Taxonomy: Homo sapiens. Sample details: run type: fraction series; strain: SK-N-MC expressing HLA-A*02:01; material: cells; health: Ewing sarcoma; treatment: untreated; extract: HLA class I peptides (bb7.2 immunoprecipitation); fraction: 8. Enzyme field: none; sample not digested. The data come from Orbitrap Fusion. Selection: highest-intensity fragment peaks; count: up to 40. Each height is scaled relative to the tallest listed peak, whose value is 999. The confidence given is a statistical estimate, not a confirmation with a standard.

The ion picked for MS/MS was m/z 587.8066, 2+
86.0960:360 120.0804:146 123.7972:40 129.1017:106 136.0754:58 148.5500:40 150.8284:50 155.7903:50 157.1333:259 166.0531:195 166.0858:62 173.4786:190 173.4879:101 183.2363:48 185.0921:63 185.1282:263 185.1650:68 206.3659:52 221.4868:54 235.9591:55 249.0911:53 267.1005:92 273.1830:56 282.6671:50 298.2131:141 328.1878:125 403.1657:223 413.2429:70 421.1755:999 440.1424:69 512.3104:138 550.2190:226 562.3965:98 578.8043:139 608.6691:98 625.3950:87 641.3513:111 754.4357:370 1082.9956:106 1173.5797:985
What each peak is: 421.18 y4; 754.44 b7; 86.10 imm L/I; 185.13 b2; 157.13 a2; 550.22 y5; 403.17 y4-H2O; 166.05 y1; 298.21 b3; 578.80 precursor-H2O^2; 512.31 b5; 328.19 LVD internal; 267.10 y2; 625.40 b6; 249.09 y2-H2O
Putative peptide: AILVDLEPGTM(ox), probability 0.99
Theoretical neutral mass: 1173.5951 Da
Error: +3.0 ppm
Order taken from the database: A1-I2, V4-D5, P8-G9